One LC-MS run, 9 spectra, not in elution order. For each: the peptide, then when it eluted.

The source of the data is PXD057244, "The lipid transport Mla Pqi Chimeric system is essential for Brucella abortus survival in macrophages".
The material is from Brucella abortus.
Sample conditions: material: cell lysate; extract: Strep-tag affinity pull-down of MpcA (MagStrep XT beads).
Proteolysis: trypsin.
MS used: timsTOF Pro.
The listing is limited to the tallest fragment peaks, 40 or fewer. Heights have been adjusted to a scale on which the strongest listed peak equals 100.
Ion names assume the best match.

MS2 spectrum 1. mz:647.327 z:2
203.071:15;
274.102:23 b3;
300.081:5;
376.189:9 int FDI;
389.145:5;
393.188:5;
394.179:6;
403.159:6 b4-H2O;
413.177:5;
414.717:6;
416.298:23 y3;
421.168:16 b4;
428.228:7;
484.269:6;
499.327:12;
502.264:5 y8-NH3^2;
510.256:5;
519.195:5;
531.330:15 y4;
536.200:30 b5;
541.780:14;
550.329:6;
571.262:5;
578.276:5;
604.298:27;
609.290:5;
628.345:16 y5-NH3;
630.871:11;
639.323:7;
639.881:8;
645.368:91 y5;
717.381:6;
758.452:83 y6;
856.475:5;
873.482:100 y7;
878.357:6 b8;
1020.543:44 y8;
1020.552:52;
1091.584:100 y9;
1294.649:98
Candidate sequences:
#1 SDAFDINDLKR - 0.99
Retention time: 29.6 min

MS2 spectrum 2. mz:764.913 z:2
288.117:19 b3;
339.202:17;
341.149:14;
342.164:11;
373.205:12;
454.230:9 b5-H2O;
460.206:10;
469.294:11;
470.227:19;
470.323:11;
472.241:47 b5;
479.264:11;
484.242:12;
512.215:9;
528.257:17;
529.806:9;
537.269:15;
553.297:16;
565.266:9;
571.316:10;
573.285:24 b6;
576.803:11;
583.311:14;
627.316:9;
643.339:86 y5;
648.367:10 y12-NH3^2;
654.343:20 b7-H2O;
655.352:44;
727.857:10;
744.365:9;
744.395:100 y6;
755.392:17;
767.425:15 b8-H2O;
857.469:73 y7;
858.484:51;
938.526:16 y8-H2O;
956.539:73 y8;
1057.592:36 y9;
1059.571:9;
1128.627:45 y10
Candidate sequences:
#1 TDALATVLTPEIER - 0.99
Retention time: 40.9 min

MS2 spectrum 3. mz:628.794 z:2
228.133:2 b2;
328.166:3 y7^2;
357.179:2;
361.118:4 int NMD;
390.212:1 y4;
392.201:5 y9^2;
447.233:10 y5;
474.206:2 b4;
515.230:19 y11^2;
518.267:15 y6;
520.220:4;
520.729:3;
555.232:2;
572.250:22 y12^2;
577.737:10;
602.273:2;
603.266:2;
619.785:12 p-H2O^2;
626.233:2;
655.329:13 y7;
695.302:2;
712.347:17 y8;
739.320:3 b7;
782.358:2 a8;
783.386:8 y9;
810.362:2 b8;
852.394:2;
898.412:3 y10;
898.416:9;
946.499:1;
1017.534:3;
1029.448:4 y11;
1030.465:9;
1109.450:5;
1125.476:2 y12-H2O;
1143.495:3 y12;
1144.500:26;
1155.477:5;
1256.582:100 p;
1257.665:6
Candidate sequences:
#1 INMDAGHAGASGR - 0.99
Retention time: 11.6 min

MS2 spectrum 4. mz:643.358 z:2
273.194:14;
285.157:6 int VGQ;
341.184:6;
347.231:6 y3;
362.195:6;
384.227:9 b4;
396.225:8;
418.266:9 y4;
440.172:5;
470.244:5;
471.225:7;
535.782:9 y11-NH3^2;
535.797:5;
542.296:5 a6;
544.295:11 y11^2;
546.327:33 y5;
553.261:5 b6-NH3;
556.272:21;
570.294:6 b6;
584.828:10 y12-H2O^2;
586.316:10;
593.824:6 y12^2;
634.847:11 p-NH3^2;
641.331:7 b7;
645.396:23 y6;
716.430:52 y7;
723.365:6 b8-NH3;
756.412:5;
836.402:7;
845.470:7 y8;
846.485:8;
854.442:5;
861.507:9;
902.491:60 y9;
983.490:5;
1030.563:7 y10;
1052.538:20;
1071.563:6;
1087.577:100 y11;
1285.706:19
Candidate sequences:
#1 VVGQGEAVQAISK - 0.99
Retention time: 20.7 min

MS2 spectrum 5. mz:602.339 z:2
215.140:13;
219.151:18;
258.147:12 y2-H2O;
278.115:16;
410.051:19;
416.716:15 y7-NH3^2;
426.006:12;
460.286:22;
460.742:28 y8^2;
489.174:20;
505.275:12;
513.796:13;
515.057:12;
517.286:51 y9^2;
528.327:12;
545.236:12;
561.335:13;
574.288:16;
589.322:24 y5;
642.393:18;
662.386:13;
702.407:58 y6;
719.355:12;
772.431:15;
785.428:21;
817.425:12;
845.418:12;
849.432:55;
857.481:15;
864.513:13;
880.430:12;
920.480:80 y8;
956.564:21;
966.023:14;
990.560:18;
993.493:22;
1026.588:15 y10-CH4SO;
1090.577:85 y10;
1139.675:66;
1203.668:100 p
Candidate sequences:
#1 IGLAM[+15.9949]IEALEK - 0.99
Retention time: 39.1 min

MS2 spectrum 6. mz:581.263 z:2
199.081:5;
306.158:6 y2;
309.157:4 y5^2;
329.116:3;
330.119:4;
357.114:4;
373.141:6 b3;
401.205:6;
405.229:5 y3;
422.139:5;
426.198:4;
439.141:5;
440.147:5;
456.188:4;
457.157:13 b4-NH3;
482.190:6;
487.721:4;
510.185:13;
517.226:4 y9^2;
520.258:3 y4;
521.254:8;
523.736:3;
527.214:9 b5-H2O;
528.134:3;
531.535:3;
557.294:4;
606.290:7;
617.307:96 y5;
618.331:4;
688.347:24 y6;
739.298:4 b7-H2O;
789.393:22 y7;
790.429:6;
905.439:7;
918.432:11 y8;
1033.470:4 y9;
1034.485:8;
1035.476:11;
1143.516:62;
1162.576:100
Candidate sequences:
#1 QDETAPDVMR - 0.99
Probable co-eluting peptide: KEDAIGWESK [z=2] - b5 557.294, y5 606.290, y8 905.439, y9 1034.485
Retention time: 17.9 min

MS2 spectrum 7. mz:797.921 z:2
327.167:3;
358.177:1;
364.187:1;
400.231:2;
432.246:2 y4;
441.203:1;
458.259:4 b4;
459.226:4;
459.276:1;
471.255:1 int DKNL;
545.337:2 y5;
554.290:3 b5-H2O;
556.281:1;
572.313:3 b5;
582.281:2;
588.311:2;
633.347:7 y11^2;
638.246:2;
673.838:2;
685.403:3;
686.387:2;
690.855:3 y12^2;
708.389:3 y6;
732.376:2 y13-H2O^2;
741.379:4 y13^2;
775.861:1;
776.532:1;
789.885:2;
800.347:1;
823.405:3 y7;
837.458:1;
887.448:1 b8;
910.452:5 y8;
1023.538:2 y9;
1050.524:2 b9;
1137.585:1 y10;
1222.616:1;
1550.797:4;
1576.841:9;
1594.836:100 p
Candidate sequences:
#1 ITDKNLSDYLGVEK - 0.99
Retention time: 32.4 min

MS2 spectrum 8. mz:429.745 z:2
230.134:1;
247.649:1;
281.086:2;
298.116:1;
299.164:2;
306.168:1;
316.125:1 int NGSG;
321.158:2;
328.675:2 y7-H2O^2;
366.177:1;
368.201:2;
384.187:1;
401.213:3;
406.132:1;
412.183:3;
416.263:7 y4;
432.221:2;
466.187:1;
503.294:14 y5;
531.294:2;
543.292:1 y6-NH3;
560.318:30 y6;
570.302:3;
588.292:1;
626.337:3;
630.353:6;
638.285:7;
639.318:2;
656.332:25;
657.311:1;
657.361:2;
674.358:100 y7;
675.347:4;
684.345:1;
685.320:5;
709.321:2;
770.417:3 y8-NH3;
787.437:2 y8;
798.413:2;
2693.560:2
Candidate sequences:
#1 AINGSGIAR - 0.99
Retention time: 12.7 min

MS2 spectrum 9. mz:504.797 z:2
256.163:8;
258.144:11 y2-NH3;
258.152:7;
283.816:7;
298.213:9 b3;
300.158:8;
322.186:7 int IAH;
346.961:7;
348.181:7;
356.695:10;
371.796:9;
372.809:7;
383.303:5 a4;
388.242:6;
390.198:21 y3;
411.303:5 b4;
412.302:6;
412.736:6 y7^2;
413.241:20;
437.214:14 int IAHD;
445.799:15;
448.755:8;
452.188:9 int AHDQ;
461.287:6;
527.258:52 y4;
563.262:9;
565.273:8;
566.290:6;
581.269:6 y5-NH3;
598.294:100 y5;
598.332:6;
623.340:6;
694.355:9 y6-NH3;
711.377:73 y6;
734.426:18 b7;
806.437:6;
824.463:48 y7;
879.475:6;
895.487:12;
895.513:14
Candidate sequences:
#1 IALIAHDQK - 0.99
Retention time: 17.2 min